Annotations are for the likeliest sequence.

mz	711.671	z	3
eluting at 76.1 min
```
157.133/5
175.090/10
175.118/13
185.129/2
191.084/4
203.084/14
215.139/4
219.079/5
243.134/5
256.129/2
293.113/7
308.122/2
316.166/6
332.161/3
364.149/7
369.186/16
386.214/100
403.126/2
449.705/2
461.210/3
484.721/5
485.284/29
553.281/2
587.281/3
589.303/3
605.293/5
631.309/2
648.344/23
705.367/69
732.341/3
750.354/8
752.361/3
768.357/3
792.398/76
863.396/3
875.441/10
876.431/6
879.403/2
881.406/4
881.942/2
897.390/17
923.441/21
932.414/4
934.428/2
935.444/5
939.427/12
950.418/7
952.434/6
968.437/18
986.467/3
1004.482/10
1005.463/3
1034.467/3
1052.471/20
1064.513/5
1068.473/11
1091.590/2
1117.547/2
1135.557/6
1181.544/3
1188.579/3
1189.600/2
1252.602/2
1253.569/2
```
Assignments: 175.118 y1+; 386.214 y3+; 485.284 y4+; 648.344 y5+; 705.367 y6+; 792.398 y7+; 923.441 y8+; 1052.471 y9+; 219.079 b2+; 332.161 b3+; 605.293 b6+; 768.357 b7+; 897.390 b8+; 968.437 b9+; 369.186 y3-NH3+; 631.309 y5-NH3+; 316.166 y5-NH3++; 1034.467 y9-H2O+; 587.281 b6-H2O+; 750.354 b7-H2O+; 950.418 b9-H2O+; 191.084 a2+; 157.133 AL-CO internal; 185.129 AL internal; 215.139 LT internal; 243.134 LE internal; 293.113 YE internal; 308.122 SGY internal; 364.149 AYE internal
Interpretation: M(ox)ALTTAYEALEMSGYVPNR
Match confidence: very likely
Next best: -
Chemical formula: C92H145N23O31S2
Calculated monoisotopic mass: 2131.9918 Da
Explained intensity: 75%
Bond coverage: 14 of 18
Observed mass: 2131.991 Da
Residues whose order the peaks leave open: M1-A2, T4-A6, P17-N18

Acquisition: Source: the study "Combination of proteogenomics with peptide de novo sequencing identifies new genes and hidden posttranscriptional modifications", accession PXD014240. The biological source of the sample is Sordaria macrospora. Sample details: strain: R19027 (wild type); genotype: wild type; genome: PRJNA391581; material: mycelium; time: 7 days; medium: BMM liquid medium; method: trypsin digestion, pH 8. Peptides were produced with trypsin as the protease.